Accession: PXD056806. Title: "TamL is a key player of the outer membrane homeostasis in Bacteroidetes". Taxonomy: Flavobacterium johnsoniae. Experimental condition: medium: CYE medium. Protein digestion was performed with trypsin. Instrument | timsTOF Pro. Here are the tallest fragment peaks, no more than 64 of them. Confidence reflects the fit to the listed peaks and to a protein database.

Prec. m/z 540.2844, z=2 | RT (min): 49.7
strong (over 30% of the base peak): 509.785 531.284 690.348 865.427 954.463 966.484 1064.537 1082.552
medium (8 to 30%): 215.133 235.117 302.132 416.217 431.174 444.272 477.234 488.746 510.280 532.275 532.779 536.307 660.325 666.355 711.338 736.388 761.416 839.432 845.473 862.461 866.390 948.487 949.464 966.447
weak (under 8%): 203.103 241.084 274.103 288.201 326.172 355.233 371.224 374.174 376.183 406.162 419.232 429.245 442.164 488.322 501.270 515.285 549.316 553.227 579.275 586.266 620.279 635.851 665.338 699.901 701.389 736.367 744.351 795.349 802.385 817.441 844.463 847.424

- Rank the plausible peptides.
  LTEAEEFLK
Probability correct: 0.99

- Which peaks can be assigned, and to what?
  302.132  TEA internal
326.172  b3-H2O
406.162  EEF internal
431.174  TEAE internal
531.284  prec-H2O++
536.307  y4
736.388  y6
847.424  y7-H2O
865.427  y7
966.484  y8

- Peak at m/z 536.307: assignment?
  The m/z 536.307 peak is y4, meaning the last 4 residues (EFLK), charge 1+.

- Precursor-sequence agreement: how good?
  The computed m/z is 540.2846; the error is therefore -0.4 ppm.

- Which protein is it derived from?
  Molybdopterin dehydrogenase, FAD-binding (Fjoh_4201, A5FC65), residues 271 to 279.

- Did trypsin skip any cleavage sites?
  None were missed.